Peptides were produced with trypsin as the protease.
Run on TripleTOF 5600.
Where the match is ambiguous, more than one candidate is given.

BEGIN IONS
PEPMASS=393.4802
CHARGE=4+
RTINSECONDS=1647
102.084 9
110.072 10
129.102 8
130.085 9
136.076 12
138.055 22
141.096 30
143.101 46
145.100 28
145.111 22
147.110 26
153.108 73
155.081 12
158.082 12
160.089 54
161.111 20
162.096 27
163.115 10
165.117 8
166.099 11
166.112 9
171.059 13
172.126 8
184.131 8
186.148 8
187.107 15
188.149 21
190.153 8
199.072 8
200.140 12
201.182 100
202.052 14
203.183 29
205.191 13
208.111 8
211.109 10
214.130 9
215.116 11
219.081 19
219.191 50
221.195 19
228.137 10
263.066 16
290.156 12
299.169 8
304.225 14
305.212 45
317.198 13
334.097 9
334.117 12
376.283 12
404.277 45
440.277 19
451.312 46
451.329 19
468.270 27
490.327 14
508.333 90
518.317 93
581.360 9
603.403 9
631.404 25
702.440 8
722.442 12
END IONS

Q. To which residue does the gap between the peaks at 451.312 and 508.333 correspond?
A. With a residue mass of 57.021, glycine (G) matches the gap of 57.021.

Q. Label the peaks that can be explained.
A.
| m/z | ion |
|---|---|
| 451.312 | y1 +K(+304.21) |
| 508.333 | y2 +G |
| 722.442 | y4 +DV |
| 404.277 | b1 +(+304.21)-V |
| 518.317 | b2 +N |
| 631.404 | b3 +L |
| 702.440 | b4 +A |
| 376.283 | a1 |
| 490.327 | a2 |
| 603.403 | a3 |
| 299.169 | NLA internal |
| 305.212 | whole tag |

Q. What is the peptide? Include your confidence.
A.
  (+304.21)-VNLAM(+15.99)DVGK(+304.21) (confident)